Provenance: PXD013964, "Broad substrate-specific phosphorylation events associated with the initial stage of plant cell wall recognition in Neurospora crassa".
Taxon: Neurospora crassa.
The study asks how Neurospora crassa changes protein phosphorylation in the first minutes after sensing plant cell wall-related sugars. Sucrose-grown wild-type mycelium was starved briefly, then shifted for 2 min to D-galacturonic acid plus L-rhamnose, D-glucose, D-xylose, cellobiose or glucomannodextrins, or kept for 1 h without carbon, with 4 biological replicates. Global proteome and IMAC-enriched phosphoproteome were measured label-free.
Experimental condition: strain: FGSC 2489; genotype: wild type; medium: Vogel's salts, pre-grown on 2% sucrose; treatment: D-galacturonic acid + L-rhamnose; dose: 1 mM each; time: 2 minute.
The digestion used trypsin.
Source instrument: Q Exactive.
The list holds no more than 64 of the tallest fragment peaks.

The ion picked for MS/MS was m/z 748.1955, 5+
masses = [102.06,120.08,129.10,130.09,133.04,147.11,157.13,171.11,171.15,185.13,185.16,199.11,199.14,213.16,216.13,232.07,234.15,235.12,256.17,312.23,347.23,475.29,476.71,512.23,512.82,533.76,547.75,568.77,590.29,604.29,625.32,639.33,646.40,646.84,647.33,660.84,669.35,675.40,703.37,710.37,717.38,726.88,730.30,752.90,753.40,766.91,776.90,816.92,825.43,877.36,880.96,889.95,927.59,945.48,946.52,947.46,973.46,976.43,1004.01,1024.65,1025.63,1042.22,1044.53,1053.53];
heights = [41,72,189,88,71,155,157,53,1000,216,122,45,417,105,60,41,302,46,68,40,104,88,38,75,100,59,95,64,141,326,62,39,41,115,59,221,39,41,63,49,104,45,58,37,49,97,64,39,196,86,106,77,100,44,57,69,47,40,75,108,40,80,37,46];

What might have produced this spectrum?
VVLAAC[Carbamidomethyl]SWQRPHLIVLDEPTNYLDRDSLGALSK (firm, 99%)

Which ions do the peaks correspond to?
y1 at 147.11, y2 at 234.15, y3 at 347.23, y5 at 475.29, y7 at 675.40, y9 at 946.52, y12^2 at 669.35, y14^2 at 776.90, y15^2 at 825.43, y16^2 at 889.95, y17^2 at 947.46, y18^2 at 1004.01, y19^2 at 1053.53, b2 at 199.14, b3 at 312.23, y1-H2O at 129.10, y1-NH3 at 130.09, y2-H2O at 216.13, y10-NH3 at 1044.53, y12-NH3^2 at 660.84, y13-H2O^2 at 717.38, a2 at 171.15, internal LA-CO at 157.13, internal LG at 171.11, internal LA at 185.13, internal VL-CO at 185.16, internal PT at 199.11, internal VL at 213.16, internal AC[Carbamidomethyl] at 232.07, internal PH at 235.12, internal LAA at 256.17, Imm-E at 102.06, Imm-C(cam) at 133.04

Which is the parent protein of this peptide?
Elongation factor 3 (NCU07922, Q7S9Z6), residues 917 to 949.